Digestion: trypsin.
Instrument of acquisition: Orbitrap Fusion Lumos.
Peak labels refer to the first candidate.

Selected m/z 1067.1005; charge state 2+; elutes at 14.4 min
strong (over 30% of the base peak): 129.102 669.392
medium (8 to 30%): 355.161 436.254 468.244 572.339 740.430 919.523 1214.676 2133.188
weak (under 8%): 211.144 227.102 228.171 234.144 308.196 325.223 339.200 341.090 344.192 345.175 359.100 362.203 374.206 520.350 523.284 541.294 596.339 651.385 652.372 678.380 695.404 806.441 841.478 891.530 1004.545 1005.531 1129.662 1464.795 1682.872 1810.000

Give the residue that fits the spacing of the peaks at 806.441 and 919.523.
The gap amounts to 113.082; the matching residue is leucine or isoleucine (L/I) at residue mass 113.084.

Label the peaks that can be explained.
129.102: y1-H2O, 211.144: internal LP, 227.102: internal PE, 228.171: internal VK, 234.144: y2, 308.196: internal PPL, 325.223: internal VKP, 339.200: internal QLP, 344.192: y3-H2O, 345.175: y3-NH3, 355.161: internal PEQ, 362.203: y3, 374.206: internal PIY, 436.254: internal PPLQ, 468.244: internal PEQL, 523.284: internal PPLQS, 572.339: y5, 651.385: y6-H2O, 652.372: y6-NH3, 669.392: y6, 678.380: b6, 740.430: y7, 806.441: b7, 841.478: y8, 891.530: a8, 919.523: b8, 1004.545: y9, 1129.662: b10, 1214.676: y11, 1464.795: b13, 1810.000: y16, 2133.188: p

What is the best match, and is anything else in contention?
[-17.0265]-QLVKPEQLPIYTAPPLQSK - 0.99